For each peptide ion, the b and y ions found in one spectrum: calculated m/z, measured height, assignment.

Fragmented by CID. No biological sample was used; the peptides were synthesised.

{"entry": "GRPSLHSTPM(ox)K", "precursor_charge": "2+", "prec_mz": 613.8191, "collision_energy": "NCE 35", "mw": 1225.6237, "msms": [[214.130, 28, "b2"], [294.148, 10, "y2"], [324.682, 5, "b6++"], [368.198, 7, "b7++"], [391.201, 100, "y3"], [398.215, 3, "b4"], [415.215, 24, "y7++"], [418.722, 22, "b8++"], [467.249, 2, "b9++"], [492.249, 18, "y4"], [507.258, 18, "y9++"], [511.299, 39, "b5"], [540.766, 55, "b10++"], [579.281, 76, "y5"], [648.358, 73, "b6"], [716.340, 24, "y6"], [735.390, 22, "b7"], [829.424, 31, "y7"], [836.437, 86, "b8"], [916.456, 16, "y8"], [933.490, 7, "b9"], [1013.508, 34, "y9"], [1080.526, 46, "b10"]]}

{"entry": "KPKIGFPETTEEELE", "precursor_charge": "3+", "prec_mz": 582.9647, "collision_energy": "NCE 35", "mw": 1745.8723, "msms": [[226.155, 1, "b2"], [261.145, 3, "y2"], [336.216, 1, "b6++"], [354.250, 1, "b3"], [384.742, 1, "b7++"], [390.187, 1, "y3"], [449.263, 1, "b8++"], [467.334, 1, "b4"], [499.787, 1, "b9++"], [519.230, 1, "y4"], [550.311, 1, "b10++"], [614.832, 2, "b11++"], [648.272, 1, "y5"], [671.424, 1, "b6"], [679.354, 2, "b12++"], [743.875, 25, "b13++"], [749.320, 1, "y6"], [761.370, 1, "y13++"], [768.477, 1, "b7"], [800.417, 100, "b14++"], [809.896, 1, "y14++"], [850.368, 1, "y7"], [897.519, 1, "b8"], [979.410, 1, "y8"], [998.567, 1, "b9"], [1076.463, 1, "y9"], [1099.615, 1, "b10"], [1486.742, 1, "b13"]]}

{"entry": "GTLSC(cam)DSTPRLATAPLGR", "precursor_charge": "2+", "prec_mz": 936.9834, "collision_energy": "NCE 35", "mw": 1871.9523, "msms": [[272.160, 1, "b3"], [345.224, 1, "y3"], [359.193, 1, "b4"], [442.277, 10, "y4"], [477.796, 1, "y9++"], [513.314, 4, "y5"], [519.223, 1, "b5"], [526.322, 8, "y10++"], [538.245, 1, "b10++"], [576.846, 3, "y11++"], [614.362, 6, "y6"], [620.362, 100, "y12++"], [630.306, 1, "b12++"], [634.250, 1, "b6"], [677.875, 4, "y13++"], [685.399, 9, "y7"], [716.348, 1, "b14++"], [721.282, 1, "b7"], [757.891, 4, "y14++"], [798.483, 11, "y8"], [801.407, 2, "y15++"], [821.417, 1, "b16++"], [822.330, 3, "b8"], [849.928, 2, "b17++"], [857.949, 4, "y16++"], [908.473, 2, "y17++"], [919.383, 35, "b9"], [954.584, 1, "y9"], [1051.637, 3, "y10"], [1075.484, 4, "b10"], [1152.685, 1, "y11"], [1188.568, 2, "b11"], [1239.717, 2, "y12"], [1259.605, 3, "b12"], [1354.744, 1, "y13"], [1360.653, 3, "b13"], [1431.690, 10, "b14"], [1514.774, 1, "y14"], [1528.742, 1, "b15"], [1601.806, 1, "y15"], [1641.827, 1, "b16"], [1698.848, 5, "b17"]]}

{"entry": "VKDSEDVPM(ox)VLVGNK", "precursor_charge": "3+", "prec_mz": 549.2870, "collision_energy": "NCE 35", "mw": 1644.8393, "msms": [[172.102, 1, "b3++"], [209.126, 1, "y4++"], [228.171, 1, "b2"], [261.156, 1, "y2"], [265.668, 1, "y5++"], [280.140, 1, "b5++"], [315.203, 1, "y6++"], [318.177, 8, "y3"], [337.653, 1, "b6++"], [343.198, 1, "b3"], [387.187, 5, "b7++"], [388.720, 1, "y7++"], [417.246, 15, "y4"], [430.230, 1, "b4"], [435.714, 2, "b8++"], [437.247, 100, "y8++"], [486.781, 4, "y9++"], [509.232, 9, "b9++"], [530.330, 11, "y5"], [544.294, 1, "y10++"], [558.766, 7, "b10++"], [559.272, 7, "b5"], [608.816, 1, "y11++"], [615.308, 16, "b11++"], [629.398, 8, "y6"], [652.332, 1, "y12++"], [664.842, 10, "b12++"], [674.299, 13, "b6"], [693.353, 2, "b13++"], [709.845, 1, "y13++"], [773.368, 59, "b7"], [776.433, 4, "y7"], [870.420, 1, "b8"], [873.486, 15, "y8"], [972.555, 1, "y9"], [1017.456, 1, "b9"], [1087.582, 1, "y10"], [1116.524, 1, "b10"], [1229.608, 1, "b11"]]}

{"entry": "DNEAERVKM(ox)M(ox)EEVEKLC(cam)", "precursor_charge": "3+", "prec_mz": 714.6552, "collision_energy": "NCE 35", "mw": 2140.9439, "msms": [[230.077, 3, "b2"], [292.133, 13, "y2"], [358.154, 2, "b6++"], [359.120, 7, "b3"], [389.194, 3, "y6++"], [420.228, 9, "y3"], [430.157, 2, "b4"], [527.233, 6, "y8++"], [545.253, 6, "b9++"], [549.270, 11, "y4"], [559.199, 11, "b5"], [600.751, 31, "y9++"], [618.771, 13, "b10++"], [648.339, 46, "y5"], [664.798, 29, "y10++"], [747.814, 15, "b12++"], [777.381, 22, "y6"], [792.383, 12, "y12++"], [797.348, 20, "b13++"], [814.369, 25, "b7"], [856.904, 12, "y13++"], [861.869, 18, "b14++"], [892.423, 27, "y14++"], [906.424, 11, "y7"], [925.917, 44, "b15++"], [942.464, 27, "b8"], [982.459, 100, "b16++"], [1053.459, 7, "y8"], [1089.499, 3, "b9"], [1200.495, 3, "y9"], [1236.535, 1, "b10"], [1365.577, 1, "b11"], [1593.688, 1, "b13"], [1783.839, 1, "y14"]]}

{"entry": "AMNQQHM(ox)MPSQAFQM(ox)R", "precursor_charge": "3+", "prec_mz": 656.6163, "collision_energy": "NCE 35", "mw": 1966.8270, "msms": [[203.085, 6, "b2"], [299.144, 24, "y4++"], [317.128, 4, "b3"], [322.154, 6, "y2"], [334.663, 2, "y5++"], [355.656, 2, "b6++"], [398.692, 4, "y6++"], [429.173, 9, "b7++"], [442.208, 3, "y7++"], [445.186, 7, "b4"], [450.213, 19, "y3"], [490.735, 71, "y8++"], [494.694, 20, "b8++"], [543.220, 20, "b9++"], [556.255, 13, "y9++"], [573.245, 7, "b5"], [586.736, 21, "b10++"], [597.281, 62, "y4"], [629.773, 39, "y10++"], [650.765, 8, "b11++"], [668.318, 53, "y5"], [686.284, 48, "b12++"], [698.302, 22, "y11++"], [710.304, 6, "b6"], [759.818, 12, "b13++"], [762.331, 17, "y12++"], [796.377, 26, "y6"], [823.847, 10, "b14++"], [826.361, 16, "y13++"], [857.339, 10, "b7"], [883.382, 100, "y14++"], [883.409, 100, "y7"], [897.365, 11, "b15++"], [948.902, 1, "y15++"], [980.462, 41, "y8"], [988.380, 54, "b8"], [1085.432, 4, "b9"], [1111.502, 1, "y9"], [1172.465, 4, "b10"], [1258.538, 1, "y10"], [1300.523, 1, "b11"], [1371.560, 1, "b12"], [1395.597, 1, "y11"], [1518.629, 1, "b13"], [1646.687, 1, "b14"]]}

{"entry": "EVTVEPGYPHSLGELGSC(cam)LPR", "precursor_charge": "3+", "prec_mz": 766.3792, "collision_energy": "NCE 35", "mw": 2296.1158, "msms": [[229.118, 1, "b2"], [272.172, 1, "y2"], [273.147, 1, "y4++"], [330.166, 4, "b3"], [345.174, 1, "y6++"], [385.256, 1, "y3"], [429.234, 2, "b4"], [466.237, 1, "y8++"], [545.286, 3, "y4"], [551.290, 1, "y10++"], [555.267, 1, "b10++"], [558.277, 5, "b5"], [632.318, 1, "y5"], [655.325, 3, "b12++"], [655.330, 3, "b6"], [689.340, 8, "y6"], [711.862, 12, "y13++"], [712.351, 12, "b7"], [748.357, 25, "b14++"], [793.393, 2, "y14++"], [802.424, 1, "y7"], [804.899, 5, "b15++"], [821.904, 2, "y15++"], [833.410, 1, "b16++"], [870.430, 100, "y16++"], [875.415, 2, "b8"], [931.467, 1, "y8"], [934.952, 34, "y17++"], [972.467, 1, "b9"], [984.486, 11, "y18++"], [988.488, 2, "y9"], [1013.483, 2, "b19++"], [1035.010, 22, "y19++"], [1084.544, 1, "y20++"], [1101.572, 1, "y10"], [1109.526, 1, "b10"], [1188.604, 1, "y11"], [1196.558, 1, "b11"], [1309.642, 1, "b12"], [1325.663, 1, "y12"], [1366.664, 1, "b13"], [1422.716, 1, "y13"]]}

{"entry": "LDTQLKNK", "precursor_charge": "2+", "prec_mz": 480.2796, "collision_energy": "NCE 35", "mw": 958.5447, "msms": [[147.113, 8, "y1"], [229.118, 9, "b2"], [261.156, 11, "y2"], [330.166, 7, "b3"], [366.224, 100, "y6++"], [389.251, 8, "y3"], [407.227, 3, "b7++"], [423.738, 84, "y7++"], [458.225, 32, "b4"], [502.335, 12, "y4"], [571.309, 13, "b5"], [630.393, 8, "y5"], [699.404, 16, "b6"], [731.441, 31, "y6"], [813.446, 23, "b7"], [846.468, 8, "y7"]]}

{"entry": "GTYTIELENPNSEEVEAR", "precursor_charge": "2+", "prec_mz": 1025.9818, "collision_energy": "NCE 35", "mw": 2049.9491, "msms": [[322.140, 1, "b3"], [375.199, 8, "y3"], [423.187, 1, "b4"], [474.267, 8, "y4"], [515.744, 1, "y9++"], [536.271, 3, "b5"], [572.765, 1, "y10++"], [603.310, 11, "y5"], [637.286, 1, "y11++"], [665.314, 5, "b6"], [693.828, 1, "y12++"], [732.352, 7, "y6"], [758.350, 2, "y13++"], [778.398, 9, "b7"], [819.384, 8, "y7"], [907.441, 21, "b8"], [933.427, 7, "y8"], [946.947, 2, "y16++"], [997.471, 1, "y17++"], [1030.480, 68, "y9"], [1118.536, 2, "b10"], [1144.523, 100, "y10"], [1232.579, 2, "b11"], [1273.566, 48, "y11"], [1319.611, 2, "b12"], [1386.650, 28, "y12"], [1448.654, 4, "b13"], [1515.692, 26, "y13"], [1577.697, 4, "b14"], [1628.776, 3, "y14"], [1676.765, 8, "b15"], [1729.824, 1, "y15"], [1805.808, 5, "b16"], [1876.845, 3, "b17"]]}

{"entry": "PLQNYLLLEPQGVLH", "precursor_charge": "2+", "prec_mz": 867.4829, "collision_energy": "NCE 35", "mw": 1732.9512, "msms": [[269.161, 3, "y2"], [339.203, 9, "b3"], [368.229, 1, "y3"], [390.206, 1, "y7++"], [425.251, 4, "y4"], [453.246, 4, "b4"], [503.290, 1, "y9++"], [553.309, 1, "y5"], [616.309, 16, "b5"], [641.364, 1, "y11++"], [650.362, 100, "y6"], [698.385, 1, "y12++"], [729.393, 24, "b6"], [762.414, 12, "y13++"], [779.405, 60, "y7"], [818.956, 1, "y14++"], [842.477, 30, "b7"], [892.489, 57, "y8"], [955.561, 52, "b8"], [1005.573, 50, "y9"], [1084.604, 59, "b9"], [1118.657, 38, "y10"], [1181.656, 1, "b10"], [1281.720, 7, "y11"], [1309.715, 2, "b11"], [1366.737, 1, "b12"], [1395.763, 9, "y12"], [1465.805, 8, "b13"], [1523.822, 1, "y13"], [1578.889, 9, "b14"]]}

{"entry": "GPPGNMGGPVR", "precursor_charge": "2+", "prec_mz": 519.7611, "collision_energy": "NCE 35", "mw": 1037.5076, "msms": [[155.081, 6, "b2"], [175.119, 4, "y1"], [243.145, 1, "y5++"], [252.134, 3, "b3"], [274.187, 1, "y2"], [309.156, 3, "b4"], [371.240, 4, "y3"], [394.198, 1, "y8++"], [423.199, 5, "b5"], [428.262, 8, "y4"], [442.724, 43, "y9++"], [485.283, 28, "y5"], [491.250, 12, "y10++"], [554.239, 8, "b6"], [611.261, 4, "b7"], [616.324, 14, "y6"], [668.282, 2, "b8"], [730.366, 7, "y7"], [765.335, 1, "b9"], [787.388, 15, "y8"], [864.403, 6, "b10"], [884.441, 100, "y9"], [981.493, 1, "y10"]]}

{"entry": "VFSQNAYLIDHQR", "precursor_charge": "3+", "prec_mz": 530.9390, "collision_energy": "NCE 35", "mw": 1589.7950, "msms": [[152.092, 1, "y2++"], [175.119, 1, "y1"], [247.144, 7, "b2"], [278.135, 1, "y4++"], [303.178, 1, "y2"], [334.176, 1, "b3"], [334.677, 1, "y5++"], [391.219, 1, "y6++"], [440.236, 1, "y3"], [462.235, 1, "b4"], [508.270, 2, "y8++"], [555.263, 1, "y4"], [565.291, 4, "y9++"], [576.278, 1, "b5"], [629.320, 3, "y10++"], [644.820, 1, "b11++"], [647.315, 1, "b6"], [668.347, 1, "y5"], [672.836, 100, "y11++"], [708.849, 5, "b12++"], [746.371, 13, "y12++"], [781.432, 1, "y6"], [810.378, 1, "b7"], [923.462, 1, "b8"], [944.495, 1, "y7"], [1015.532, 1, "y8"], [1036.546, 1, "b9"], [1151.573, 1, "b10"], [1288.632, 1, "b11"]]}